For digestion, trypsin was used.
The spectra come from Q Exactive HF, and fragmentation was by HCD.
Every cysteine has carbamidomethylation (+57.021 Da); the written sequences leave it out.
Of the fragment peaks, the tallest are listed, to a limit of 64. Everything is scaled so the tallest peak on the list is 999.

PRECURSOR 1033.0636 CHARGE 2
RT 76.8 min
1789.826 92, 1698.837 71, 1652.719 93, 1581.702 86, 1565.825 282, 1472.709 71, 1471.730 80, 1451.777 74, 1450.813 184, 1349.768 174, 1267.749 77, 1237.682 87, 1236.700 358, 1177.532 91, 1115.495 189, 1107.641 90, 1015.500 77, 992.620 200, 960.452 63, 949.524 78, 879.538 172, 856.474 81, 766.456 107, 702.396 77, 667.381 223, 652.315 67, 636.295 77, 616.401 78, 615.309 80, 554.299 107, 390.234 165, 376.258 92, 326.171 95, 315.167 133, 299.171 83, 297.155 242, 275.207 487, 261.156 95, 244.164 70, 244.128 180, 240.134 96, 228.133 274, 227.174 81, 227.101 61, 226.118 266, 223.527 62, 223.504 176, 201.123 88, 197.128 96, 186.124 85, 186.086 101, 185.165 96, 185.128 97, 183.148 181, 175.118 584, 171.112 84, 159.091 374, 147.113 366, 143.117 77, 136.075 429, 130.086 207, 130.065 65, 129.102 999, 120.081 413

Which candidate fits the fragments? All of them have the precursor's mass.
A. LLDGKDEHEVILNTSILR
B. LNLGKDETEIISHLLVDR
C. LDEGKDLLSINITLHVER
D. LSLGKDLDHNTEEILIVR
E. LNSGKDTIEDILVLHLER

Answer: E

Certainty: 0.99
Matched peaks: 175.12 y1, 228.13 b2, 297.16 b3-H2O, 315.17 b3, 554.30 y4, 615.31 b6, 667.38 y5, 766.46 y6, 879.54 y7, 992.62 y8, 1107.64 y9, 1236.70 y10, 1349.77 y11, 1450.81 y12, 1565.83 y13